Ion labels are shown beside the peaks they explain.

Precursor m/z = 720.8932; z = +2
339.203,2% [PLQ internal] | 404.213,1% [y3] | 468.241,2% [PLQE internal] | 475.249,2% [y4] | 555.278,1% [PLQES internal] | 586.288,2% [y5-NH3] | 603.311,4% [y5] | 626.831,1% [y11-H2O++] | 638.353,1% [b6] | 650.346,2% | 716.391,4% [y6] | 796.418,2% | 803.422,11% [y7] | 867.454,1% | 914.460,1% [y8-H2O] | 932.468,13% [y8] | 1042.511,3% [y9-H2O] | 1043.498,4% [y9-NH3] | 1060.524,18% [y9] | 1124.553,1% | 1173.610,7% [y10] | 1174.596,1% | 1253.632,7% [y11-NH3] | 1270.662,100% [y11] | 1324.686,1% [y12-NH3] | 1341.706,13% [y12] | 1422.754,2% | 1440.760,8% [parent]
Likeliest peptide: VAPLQESIQAQEK (confidence 99%)
Chemical formula: C62H105N17O22
Precursor mass error: +6.8 ppm
Share of listed intensity explained: 96%
Bond coverage: 10 of 12
From protein: Envoplakin (EVPL, Q92817)
Residues: 846-858
Organism: Homo sapiens

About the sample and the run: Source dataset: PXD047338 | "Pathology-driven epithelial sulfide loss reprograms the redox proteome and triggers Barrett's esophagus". The sample is from Homo sapiens. Conditions of this sample: material: esophageal biopsy. Digestion was done with trypsin. Mass spectrometer: timsTOF Pro 2.